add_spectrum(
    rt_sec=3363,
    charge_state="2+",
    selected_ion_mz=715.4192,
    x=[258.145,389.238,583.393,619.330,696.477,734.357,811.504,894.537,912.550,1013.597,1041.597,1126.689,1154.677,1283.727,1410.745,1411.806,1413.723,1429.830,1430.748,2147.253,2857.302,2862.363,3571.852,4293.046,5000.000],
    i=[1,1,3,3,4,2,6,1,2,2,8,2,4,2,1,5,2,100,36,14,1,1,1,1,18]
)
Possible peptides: {"RLSLLIDTEIEK": 0.99}
PTMs: none | Calculated mass: 1428.8188 Da | Mass error: +3.5 ppm | Cleavages seen: 7 of 11 | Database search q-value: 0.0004 | Measured neutral mass: 1428.824 Da | Order not shown by the fragments: R1-L5
Ion assignments: 389.238: y3, 619.330: y5, 734.357: y6, 583.393: b5, 696.477: b6, 811.504: b7, 912.550: b8, 1041.597: b9, 1154.677: b10, 1283.727: b11, 258.145: y2-H2O, 894.537: b8-H2O, 1013.597: a9, 1126.689: a10, 1429.830: parent

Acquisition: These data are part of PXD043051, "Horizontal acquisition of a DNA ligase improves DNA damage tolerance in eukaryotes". Species: Adineta vaga. Recorded for this sample: material: whole animal soluble protein extract. Proteolysis was carried out with trypsin. Tandem mass spectra were obtained on timsTOF Pro.